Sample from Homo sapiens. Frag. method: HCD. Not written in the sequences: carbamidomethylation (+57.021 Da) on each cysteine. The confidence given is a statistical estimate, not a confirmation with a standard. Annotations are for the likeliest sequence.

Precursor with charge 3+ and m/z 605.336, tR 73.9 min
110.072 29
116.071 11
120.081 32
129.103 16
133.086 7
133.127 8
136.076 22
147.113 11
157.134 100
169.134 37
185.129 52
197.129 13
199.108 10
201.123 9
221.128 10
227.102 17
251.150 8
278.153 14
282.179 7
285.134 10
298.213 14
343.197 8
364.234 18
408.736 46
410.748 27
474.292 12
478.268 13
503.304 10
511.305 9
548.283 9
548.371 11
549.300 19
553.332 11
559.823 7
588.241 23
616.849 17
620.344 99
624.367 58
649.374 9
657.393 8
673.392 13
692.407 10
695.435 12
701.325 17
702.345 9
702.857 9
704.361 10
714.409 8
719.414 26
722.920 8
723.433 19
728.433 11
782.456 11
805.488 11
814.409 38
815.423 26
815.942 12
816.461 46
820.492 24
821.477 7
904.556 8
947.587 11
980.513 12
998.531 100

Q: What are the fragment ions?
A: 147.113 = y1; 278.153 = y2; 478.268 = y4; 549.300 = y5; 620.344 = y6; 719.414 = y7; 816.461 = y8; 408.736 = y8++; 702.345 = y13++; 185.129 = b2; 298.213 = b3; 695.435 = b6; 782.456 = b7; 998.531 = b9; 129.103 = y1-H2O; 980.513 = b9-H2O; 157.134 = a2; 169.134 = int. PV-CO; 197.129 = int. PV; 201.123 = int. SI; 251.150 = int. LH; 285.134 = int. HF; 343.197 = int. AASI; 364.234 = int. LLH; 511.305 = int. LLHF; 110.072 = immonium H; 120.081 = immonium F

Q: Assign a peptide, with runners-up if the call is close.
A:
1. AILLHFSTDPVAASIMK (99%)

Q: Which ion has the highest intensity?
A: At m/z 157.134: a2, corresponding to the first 2 residues (AI), charge 1+, minus CO.

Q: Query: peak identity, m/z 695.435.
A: m/z 695.435 is identified as b6, representing the first 6 residues (AILLHF), charge 1+.

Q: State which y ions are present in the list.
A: y1, y2, y4, y5, y6, y7, y8 and y13.